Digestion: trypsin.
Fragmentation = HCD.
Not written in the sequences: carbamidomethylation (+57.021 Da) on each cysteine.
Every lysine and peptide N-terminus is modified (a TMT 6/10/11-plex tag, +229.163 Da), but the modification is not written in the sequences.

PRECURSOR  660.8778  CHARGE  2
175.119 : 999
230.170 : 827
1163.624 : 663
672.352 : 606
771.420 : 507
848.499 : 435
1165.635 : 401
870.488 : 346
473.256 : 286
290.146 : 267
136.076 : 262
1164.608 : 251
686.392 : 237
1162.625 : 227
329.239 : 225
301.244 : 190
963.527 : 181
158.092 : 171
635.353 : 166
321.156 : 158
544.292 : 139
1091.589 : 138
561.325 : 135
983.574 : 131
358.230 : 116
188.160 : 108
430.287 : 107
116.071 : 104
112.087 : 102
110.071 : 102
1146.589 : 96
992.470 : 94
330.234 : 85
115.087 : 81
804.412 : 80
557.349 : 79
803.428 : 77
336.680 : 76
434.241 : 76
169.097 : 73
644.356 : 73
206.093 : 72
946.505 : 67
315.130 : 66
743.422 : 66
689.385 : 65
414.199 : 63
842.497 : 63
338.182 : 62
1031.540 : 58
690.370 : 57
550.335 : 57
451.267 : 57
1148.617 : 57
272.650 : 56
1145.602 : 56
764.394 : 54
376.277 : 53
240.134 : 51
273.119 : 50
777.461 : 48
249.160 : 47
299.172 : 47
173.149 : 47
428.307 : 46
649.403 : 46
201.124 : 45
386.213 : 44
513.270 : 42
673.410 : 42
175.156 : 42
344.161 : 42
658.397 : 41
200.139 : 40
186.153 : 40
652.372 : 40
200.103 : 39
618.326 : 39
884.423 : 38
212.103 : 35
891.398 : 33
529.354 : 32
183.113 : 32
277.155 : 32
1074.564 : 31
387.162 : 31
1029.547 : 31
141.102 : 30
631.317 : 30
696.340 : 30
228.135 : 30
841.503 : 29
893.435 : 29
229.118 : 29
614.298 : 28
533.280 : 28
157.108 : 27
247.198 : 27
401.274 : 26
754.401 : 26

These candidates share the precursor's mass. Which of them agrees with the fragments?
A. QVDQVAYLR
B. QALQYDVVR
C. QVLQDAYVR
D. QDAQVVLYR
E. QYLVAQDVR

QDAQVVLYR, choice D. Per candidate, the matched b and y ions number 5 for A, 3 for B, 3 for C, 15 for D and 3 for E.

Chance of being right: 99%
Marked peaks: imm(R-NH3) = 112.087, imm(Y) = 136.076, y(1)-H2O = 157.108, y(1)-NH3 = 158.092, y(1) = 175.119, internal AQ = 200.103, internal QV-CO = 200.139, internal QV = 228.135, intact tag = 230.170, internal LY-CO = 249.160, internal LY = 277.155, internal AQV = 299.172, internal DAQ = 315.130, y(2)-NH3 = 321.156, a(1) = 330.234, y(2) = 338.182, b(1) = 358.230, internal DAQV = 414.199, y(3)-NH3 = 434.241, y(3) = 451.267, b(2) = 473.256, b(3) = 544.292, y(4) = 550.335, a(4) = 644.356, y(5) = 649.403, b(4) = 672.352, a(5) = 743.422, b(5) = 771.420, y(6) = 777.461, a(6) = 842.497, y(7) = 848.499, b(6) = 870.488, y(8)-NH3 = 946.505, y(8) = 963.527, b(7) = 983.574